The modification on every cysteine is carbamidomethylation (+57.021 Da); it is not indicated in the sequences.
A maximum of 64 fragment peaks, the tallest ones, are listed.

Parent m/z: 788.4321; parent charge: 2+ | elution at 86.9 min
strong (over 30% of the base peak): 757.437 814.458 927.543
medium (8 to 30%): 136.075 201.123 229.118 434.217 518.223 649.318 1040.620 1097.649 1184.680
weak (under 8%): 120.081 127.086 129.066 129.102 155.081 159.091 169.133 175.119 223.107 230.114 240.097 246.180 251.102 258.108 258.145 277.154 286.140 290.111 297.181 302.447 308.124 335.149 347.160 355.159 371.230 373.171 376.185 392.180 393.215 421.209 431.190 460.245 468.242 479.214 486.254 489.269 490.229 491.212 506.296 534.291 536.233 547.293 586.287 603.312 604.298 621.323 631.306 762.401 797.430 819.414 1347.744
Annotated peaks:
127.086	GP-CO internal
136.075	immonium Y
155.081	GP internal
175.119	y1
201.123	a2
223.107	YS-CO internal
229.118	b2
251.102	YS internal
258.145	SGL internal
277.154	LY internal
290.111	YSG-H2O internal
308.124	YSG internal
335.149	y2
371.230	SGLI internal
392.180	b3
421.209	LYSG internal
434.217	y3
479.214	b4
518.223	b5-H2O
536.233	b5
621.323	a6
631.306	b6-H2O
649.318	b6
757.437	y6
762.401	b7
797.430	y7-NH3
814.458	y7
927.543	y8
1040.620	y9
1097.649	y10
1184.680	y11
1347.744	y12
Proposed sequence: DLYSGLIGPLIVCR (99%)
Modified residues: only the fixed ones
Molecular formula: C71H118N18O20S
Calculated mass: 1574.8490 Da
Bond coverage: 10 of 13

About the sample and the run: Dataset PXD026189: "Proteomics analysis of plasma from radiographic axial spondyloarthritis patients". In terms of species, the sample is from Homo sapiens. Experimental condition: material: depleted plasma; treatment: adalimumab; clinical group: axial spondyloarthritis, responder. Proteins were subjected to digestion with trypsin. The spectra were recorded on Q Exactive HF.